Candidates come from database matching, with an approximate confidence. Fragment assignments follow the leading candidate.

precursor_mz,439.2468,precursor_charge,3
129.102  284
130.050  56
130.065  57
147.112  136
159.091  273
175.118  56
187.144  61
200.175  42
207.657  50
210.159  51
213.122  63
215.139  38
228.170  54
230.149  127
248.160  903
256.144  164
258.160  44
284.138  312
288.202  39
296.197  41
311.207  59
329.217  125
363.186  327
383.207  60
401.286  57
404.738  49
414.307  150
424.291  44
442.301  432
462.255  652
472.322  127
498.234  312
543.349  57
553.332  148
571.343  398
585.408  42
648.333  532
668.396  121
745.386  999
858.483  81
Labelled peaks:
129.102	y1-H2O+
147.112	y1+
159.091	imm. W
187.144	internal-TI-CO
200.175	a2+
210.159	b2-H2O+
215.139	internal-TI
228.170	b2+
230.149	y2-H2O+
248.160	y2+
256.144	internal-PW-CO
284.138	internal-PW
311.207	b3-H2O+
329.217	b3+
363.186	y3+
383.207	internal-PWV
414.307	a4+
424.291	b4-H2O+
442.301	b4+
462.255	y4+
498.234	internal-PWVD
543.349	a5+
553.332	b5-H2O+
571.343	b5+
648.333	y5+
668.396	b6+
745.386	y6+
Possible peptides:
#1 KVTIEPWVDTK (prob. 0.99)
PTMs: none | Molecular formula: C61H98N14O18 | Precursor mass error: +0.2 ppm | Cleavages seen: 9 of 10 | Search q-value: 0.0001 | Organism: Arabidopsis thaliana | Order not shown by the fragments: K1-V2

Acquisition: The sample analysed here came from Arabidopsis thaliana. Experimental condition: strain: Col-0; extract: anti-YFP co-immunoprecipitate. Digest: trypsin. Measurements were performed with Q Exactive as the instrument. Fragment peaks have been charge-reduced to 1+ wherever their charge could be determined.